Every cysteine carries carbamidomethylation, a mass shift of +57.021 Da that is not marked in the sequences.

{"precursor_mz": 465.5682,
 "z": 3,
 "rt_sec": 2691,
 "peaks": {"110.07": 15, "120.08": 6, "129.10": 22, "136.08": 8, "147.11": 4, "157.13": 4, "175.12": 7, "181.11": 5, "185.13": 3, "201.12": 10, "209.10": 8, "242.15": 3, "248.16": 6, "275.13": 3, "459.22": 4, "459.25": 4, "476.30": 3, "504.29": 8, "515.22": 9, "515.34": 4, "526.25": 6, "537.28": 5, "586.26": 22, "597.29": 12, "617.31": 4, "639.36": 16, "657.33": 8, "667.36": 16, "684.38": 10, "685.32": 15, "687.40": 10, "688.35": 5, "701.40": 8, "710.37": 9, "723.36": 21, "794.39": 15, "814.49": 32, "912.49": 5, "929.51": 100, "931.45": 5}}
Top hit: NRDEAVLAYDTK (0.99)
Mods: none
Precursor error: -0.7 ppm
Share of listed intensity explained: 26%
Neutral mass: 1393.683 Da
Marked peaks: 129.10 y1-H2O | 136.08 immonium Y | 147.11 y1 | 248.16 y2 | 515.22 b4 | 526.25 y4 | 586.26 b5 | 597.29 y5 | 657.33 a6 | 685.32 b6 | 710.37 y6

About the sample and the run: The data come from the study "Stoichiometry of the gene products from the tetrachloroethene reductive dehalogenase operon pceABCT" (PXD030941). The protease here was trypsin. Instrument: Orbitrap Exploris 480.